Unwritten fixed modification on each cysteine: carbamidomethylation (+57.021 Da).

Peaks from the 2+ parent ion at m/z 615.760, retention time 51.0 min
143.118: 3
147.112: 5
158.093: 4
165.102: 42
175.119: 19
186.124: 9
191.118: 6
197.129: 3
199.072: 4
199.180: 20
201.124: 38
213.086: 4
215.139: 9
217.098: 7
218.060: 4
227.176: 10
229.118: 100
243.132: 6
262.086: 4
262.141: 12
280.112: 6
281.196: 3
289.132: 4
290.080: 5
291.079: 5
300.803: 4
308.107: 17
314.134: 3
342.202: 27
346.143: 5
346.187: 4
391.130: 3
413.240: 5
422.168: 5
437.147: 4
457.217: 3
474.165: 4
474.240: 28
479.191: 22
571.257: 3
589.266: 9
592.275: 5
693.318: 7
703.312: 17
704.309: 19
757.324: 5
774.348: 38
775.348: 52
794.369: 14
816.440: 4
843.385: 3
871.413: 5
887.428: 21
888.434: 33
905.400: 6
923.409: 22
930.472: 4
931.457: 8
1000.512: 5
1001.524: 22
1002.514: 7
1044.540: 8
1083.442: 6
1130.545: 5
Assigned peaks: 262.14 y2 +KD, 422.17 y3 +C, 479.19 y4 +G, 592.28 y5 +I, 693.32 y6 +T, 794.37 y7 +T, 923.41 y8 +E, 1083.44 y9 +C, 308.11 b2 +FC, 437.15 b3 +E, 905.40 y8-H2O, 280.11 a2
Proposed peptide: FCETTIGCKD (firm, 99%)
Share of listed intensity explained: 16%
Backbone bonds with an ion: 8 of 9
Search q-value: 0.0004
Protein match: Glycerol-3-phosphate dehydrogenase [NAD(+)], cytoplasmic (Gpd1, O35077)
Observed mass: 1229.505 Da

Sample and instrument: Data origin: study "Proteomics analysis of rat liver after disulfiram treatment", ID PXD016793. Sample: Rattus norvegicus. Digestion enzyme: trypsin. Spectra were recorded on Q Exactive using HCD fragmentation.